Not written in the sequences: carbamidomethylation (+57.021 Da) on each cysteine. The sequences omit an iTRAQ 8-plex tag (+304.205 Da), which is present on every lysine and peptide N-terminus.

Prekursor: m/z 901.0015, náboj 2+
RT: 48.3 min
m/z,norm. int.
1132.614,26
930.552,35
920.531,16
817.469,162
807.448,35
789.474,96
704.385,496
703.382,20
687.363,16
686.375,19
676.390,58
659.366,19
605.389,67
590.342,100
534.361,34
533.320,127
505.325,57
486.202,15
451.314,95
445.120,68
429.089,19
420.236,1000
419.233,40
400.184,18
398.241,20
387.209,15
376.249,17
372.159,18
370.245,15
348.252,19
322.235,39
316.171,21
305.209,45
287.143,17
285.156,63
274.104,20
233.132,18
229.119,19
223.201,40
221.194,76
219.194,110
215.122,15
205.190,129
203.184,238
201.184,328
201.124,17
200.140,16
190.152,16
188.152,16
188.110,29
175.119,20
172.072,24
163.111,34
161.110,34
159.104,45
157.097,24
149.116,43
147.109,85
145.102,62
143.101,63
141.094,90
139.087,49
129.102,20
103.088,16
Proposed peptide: DIGNIISDAM(ox)K (secure)
Formula: C63[13C]14H133N19[15N]2O25S
Precursor mass error: -1.6 ppm
Intensity explained: 57%
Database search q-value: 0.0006
Measured neutral mass: 1799.988 Da
Order not shown by the fragments: S7-D8, A9-M10
Labelled peaks: 451.314 (y1+), 420.236 (b1+), 533.320 (b2+), 590.342 (b3+), 704.385 (b4+), 817.469 (b5+), 930.552 (b6+), 1132.614 (b8+), 534.361 (y2-CH4SO+), 605.389 (y3-CH4SO+), 807.448 (y5-CH4SO+), 920.531 (y6-CH4SO+), 686.375 (b4-H2O+), 687.363 (b4-NH3+), 505.325 (a2+), 676.390 (a4+), 789.474 (a5+), 172.072 (int. GN), 201.124 (int. IS), 274.104 (int. SDA), 285.156 (int. IGN), 398.241 (int. IGNI), 305.209 (cleaved tag)

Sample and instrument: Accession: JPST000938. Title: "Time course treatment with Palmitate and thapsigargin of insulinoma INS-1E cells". The sample analysed here came from Rattus rattus. Experimental condition: material: INS-1E insulinoma cells; strain: INS-1E. Digestion was done with trypsin. Spectra were acquired by HCD fragmentation; the instrument was LTQ Orbitrap Velos.